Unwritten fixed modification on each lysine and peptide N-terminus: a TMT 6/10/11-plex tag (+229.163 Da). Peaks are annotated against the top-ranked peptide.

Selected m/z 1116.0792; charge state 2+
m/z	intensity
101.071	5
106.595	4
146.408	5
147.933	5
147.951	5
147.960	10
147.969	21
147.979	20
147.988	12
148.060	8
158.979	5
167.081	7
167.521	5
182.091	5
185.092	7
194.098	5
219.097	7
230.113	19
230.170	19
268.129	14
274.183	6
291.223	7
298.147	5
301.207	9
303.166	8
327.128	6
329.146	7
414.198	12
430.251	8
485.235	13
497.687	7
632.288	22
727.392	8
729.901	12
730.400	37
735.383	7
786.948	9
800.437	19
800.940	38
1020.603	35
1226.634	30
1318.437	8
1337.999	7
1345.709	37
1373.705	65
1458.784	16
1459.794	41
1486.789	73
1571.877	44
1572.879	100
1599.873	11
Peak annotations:
y1 +E 148.060
y2 +A 219.097
y6 632.288
b1 +A 301.207
b2 +E 430.251
b10 1226.634
b11 +F 1373.705
b12 +L 1486.789
b13 +I 1599.873
b13++ 800.437
y3-H2O 329.146
b5-NH3 727.392
b12-NH3++ 735.383
a11 1345.709
a12 1458.784
a13 1571.877
internal PSTQ 414.198
internal PSTQA 485.235
immonium Q 101.071
tag ion 230.170
Possible peptides:
1. AEGTRPEGAQFLIPSTQAE (90%)
Mods: only the fixed ones; Monoisotopic mass: 2230.1433 Da; Share of listed intensity explained: 47%; Cleavages seen: 8 of 18; Source protein: ATPase family AAA domain containing 3A (ATAD3A, A0A8C0RXE8); Protein positions: 573-591; Taxon: Canis lupus; Order not fixed by the main ion series: G3-Q10, P14-Q17

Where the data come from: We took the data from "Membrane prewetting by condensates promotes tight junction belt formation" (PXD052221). Species of origin: Canis lupus familiaris. The sample: strain: MDCK-II. The peptides result from digestion with trypsin. Measurements were performed with Orbitrap Fusion Lumos as the instrument.